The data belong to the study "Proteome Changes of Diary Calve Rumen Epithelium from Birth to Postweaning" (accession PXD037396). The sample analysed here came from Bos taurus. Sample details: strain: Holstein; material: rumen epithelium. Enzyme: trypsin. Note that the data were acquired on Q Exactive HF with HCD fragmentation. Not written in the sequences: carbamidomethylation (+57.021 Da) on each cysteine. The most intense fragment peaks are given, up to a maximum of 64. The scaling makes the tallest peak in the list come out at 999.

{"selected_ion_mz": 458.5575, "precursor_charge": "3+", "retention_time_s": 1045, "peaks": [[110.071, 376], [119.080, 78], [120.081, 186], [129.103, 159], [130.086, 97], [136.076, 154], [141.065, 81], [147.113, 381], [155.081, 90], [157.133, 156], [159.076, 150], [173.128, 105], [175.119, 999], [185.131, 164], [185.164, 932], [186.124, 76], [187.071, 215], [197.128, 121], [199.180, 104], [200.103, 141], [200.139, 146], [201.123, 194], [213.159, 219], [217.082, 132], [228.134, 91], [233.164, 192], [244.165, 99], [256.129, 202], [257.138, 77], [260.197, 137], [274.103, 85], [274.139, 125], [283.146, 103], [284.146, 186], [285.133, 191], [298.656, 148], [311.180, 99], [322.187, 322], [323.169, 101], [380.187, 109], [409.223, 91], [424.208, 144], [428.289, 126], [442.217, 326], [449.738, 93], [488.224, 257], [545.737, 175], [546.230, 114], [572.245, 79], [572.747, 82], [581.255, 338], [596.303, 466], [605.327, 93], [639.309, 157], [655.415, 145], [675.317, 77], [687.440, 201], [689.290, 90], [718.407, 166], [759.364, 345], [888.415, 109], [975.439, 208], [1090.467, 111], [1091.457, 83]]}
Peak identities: 110.071 = H immonium; 120.081 = F immonium; 136.076 = Y immonium; 159.076 = internal-AD-CO; 175.119 = y1+; 185.164 = a2+; 187.071 = internal-AD; 213.159 = b2+; 217.082 = internal-SE; 257.138 = internal-HF-CO; 274.103 = internal-ADS; 285.133 = internal-HF; 298.656 = y4++; 322.187 = y2+; 380.187 = y5++; 442.217 = y3-NH3+; 488.224 = y7++; 545.737 = y8++; 572.245 = y9-H2O++; 572.747 = y9-NH3++; 581.255 = y9++; 596.303 = y4+; 759.364 = y5+; 888.415 = y6+; 975.439 = y7+; 1090.467 = y8+
Plausible peptides:
#1 VIADSEYHHFR (99%)
Theoretical neutral mass: 1372.6524 Da
Precursor error: -1.3 ppm
Matched intensity: 58%
Bond coverage: 8 of 10
Neutral mass: 1372.651 Da